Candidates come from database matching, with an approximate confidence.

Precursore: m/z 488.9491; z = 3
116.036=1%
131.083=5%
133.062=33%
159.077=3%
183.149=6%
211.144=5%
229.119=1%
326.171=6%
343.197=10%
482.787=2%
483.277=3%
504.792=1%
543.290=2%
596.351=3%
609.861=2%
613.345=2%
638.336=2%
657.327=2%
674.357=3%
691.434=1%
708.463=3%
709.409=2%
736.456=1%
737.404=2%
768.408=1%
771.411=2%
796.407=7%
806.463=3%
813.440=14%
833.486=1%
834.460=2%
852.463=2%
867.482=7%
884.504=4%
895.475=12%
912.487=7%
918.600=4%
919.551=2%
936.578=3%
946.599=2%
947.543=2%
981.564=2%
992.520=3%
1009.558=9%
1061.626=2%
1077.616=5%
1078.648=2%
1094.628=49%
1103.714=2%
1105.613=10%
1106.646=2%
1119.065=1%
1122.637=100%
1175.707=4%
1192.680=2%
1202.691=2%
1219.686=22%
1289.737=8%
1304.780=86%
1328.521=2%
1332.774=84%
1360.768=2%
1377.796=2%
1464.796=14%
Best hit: SALDRGGRVPLPIN (almost certain, 99%)
Monoisotopic mass: 1463.8209 Da
Error: +3.1 ppm
Intensity explained: 77%
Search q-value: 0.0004
Protein: Epsilon-sarcoglycan (SGCE, O43556)
Precursor neutral mass: 1463.825 Da
What each peak is: 116.036 [y1-NH3], 131.083 [a2], 133.062 [y1], 159.077 [b2], 183.149 [internal-PL-CO], 211.144 [internal-PL], 229.119 [y2-NH3], 326.171 [y3-NH3], 343.197 [y3], 483.277 [p-NH3(3+)], 543.290 [b5], 657.327 [b7], 796.407 [b8-NH3], 813.440 [b8], 884.504 [a9], 895.475 [b9-NH3], 912.487 [b9], 981.564 [a10], 992.520 [b10-NH3], 1009.558 [b10], 1061.626 [y10-NH3], 1078.648 [y10], 1105.613 [b11-NH3], 1122.637 [b11], 1219.686 [b12], 1289.737 [y12-NH3], 1304.780 [a13], 1332.774 [b13], 1360.768 [y13-NH3], 1377.796 [y13]

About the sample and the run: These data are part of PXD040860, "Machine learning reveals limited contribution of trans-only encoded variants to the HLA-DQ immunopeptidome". Sampled organism(s): Homo sapiens. Enzyme: none (no digestion step). Run on TripleTOF 5600.